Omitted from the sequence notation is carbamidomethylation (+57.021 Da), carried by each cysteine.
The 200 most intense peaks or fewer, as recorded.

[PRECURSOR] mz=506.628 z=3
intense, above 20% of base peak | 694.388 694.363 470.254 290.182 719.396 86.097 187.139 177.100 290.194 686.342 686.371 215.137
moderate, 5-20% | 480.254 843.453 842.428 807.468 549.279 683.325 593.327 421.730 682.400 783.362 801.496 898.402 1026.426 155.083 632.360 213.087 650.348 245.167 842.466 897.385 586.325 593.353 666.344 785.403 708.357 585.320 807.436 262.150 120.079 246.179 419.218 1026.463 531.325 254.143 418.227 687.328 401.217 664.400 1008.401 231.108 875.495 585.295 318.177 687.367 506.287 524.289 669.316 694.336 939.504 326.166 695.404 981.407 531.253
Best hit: TILTLTGVSTLGDVK - 90%
PTMs: none
Calculated mass: 1516.8712 Da
Intensity explained: 16%
Cleavages seen: 6 of 14
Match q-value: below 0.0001
Protein: Glycerol-3-phosphate phosphatase (PGP, A6NDG6)
Taxon: Homo sapiens
Neutral mass: 1516.862 Da
Peak labels:
- 719.396: y7
- 86.097: L/I immonium
- 215.137: b2
- 480.254: y10-NH3++
- 682.400: b7-H2O
- 632.360: y6
- 246.179: y2
- 418.227: y4
- 401.217: y8-NH3++
- 875.495: y9

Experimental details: The material is from Homo sapiens. Conditions of this sample: material: induced pluripotent stem cells; strain: 32R1-P32. Peptides were generated by digestion with trypsin. The mass spectrometer was TripleTOF 5600.